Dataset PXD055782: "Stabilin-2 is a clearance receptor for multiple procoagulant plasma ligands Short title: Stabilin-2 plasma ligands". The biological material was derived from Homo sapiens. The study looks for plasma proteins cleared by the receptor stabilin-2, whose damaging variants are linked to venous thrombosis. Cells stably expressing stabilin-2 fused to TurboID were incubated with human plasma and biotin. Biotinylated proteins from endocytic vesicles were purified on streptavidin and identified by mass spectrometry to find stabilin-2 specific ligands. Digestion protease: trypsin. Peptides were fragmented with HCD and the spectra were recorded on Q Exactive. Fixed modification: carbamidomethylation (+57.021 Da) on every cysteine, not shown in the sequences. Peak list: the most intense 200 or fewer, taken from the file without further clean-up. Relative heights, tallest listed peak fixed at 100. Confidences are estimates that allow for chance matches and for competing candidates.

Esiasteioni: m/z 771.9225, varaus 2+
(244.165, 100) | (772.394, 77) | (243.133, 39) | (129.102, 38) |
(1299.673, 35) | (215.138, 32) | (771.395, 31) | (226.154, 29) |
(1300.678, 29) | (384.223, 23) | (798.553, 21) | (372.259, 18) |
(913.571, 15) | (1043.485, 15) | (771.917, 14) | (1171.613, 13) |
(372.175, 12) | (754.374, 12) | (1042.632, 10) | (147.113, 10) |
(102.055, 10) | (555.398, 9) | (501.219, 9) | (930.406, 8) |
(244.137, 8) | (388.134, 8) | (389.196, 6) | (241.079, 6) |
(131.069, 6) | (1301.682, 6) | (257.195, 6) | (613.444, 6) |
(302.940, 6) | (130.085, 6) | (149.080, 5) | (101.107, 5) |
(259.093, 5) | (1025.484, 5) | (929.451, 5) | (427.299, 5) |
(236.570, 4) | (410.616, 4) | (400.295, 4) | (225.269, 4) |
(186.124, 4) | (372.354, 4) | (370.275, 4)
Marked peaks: 147.113 y1; 244.165 y2; 372.259 y3; 798.553 y7; 913.571 y8; 243.133 b2; 372.175 b3; 501.219 b4; 930.406 b8; 1043.485 b9; 1299.673 b11; 129.102 y1-H2O; 130.085 y1-NH3; 226.154 y2-H2O; 1025.484 b9-H2O; 215.138 a2; 771.917 p 2+; 186.124 GK internal; 241.079 EE-H2O internal; 257.195 KK internal; 259.093 EE internal; 388.134 EEE internal; 427.299 GKLK internal; 101.107 imm. K; 102.055 imm. E; 244.137 b2 isotope; 1300.678 b11 isotope; 1301.682 b11 2nd isotope
Putative IDs: {"LEEEEDGKLKKPK": "99%"}
Bond coverage: 10 of 12; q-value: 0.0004; Species: Homo sapiens; Measured neutral mass: 1541.830 Da; Order taken from the database: L1-E2, G7-K8